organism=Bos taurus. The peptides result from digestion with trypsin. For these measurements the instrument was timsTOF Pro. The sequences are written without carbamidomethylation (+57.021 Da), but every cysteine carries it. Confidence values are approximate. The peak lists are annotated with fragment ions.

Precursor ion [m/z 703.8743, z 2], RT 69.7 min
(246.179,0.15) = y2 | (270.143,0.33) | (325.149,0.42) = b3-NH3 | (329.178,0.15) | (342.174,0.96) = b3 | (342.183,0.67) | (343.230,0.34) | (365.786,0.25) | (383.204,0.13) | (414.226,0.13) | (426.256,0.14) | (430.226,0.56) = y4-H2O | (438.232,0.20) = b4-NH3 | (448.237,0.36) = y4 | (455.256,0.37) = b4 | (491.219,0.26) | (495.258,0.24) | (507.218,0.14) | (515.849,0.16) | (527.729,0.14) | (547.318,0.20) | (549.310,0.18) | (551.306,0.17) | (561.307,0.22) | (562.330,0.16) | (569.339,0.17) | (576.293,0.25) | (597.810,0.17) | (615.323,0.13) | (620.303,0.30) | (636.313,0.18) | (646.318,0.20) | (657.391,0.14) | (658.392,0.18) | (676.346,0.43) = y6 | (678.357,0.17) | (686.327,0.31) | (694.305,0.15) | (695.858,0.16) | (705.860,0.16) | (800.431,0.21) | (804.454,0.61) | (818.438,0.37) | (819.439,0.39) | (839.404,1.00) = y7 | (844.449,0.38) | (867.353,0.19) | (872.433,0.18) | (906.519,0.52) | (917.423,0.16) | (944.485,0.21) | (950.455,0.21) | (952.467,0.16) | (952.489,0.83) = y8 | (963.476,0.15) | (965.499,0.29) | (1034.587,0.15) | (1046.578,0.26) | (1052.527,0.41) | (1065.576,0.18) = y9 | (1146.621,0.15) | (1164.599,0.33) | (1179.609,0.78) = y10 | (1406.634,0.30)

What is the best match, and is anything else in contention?
LNNLIYDISDVK - confident
Probable second peptide in the scan: ITM(+15.99)ELFSNIVPK (2+, m/z 704.38): y3 343.230, y6 657.391, y7 804.454, y9 1046.578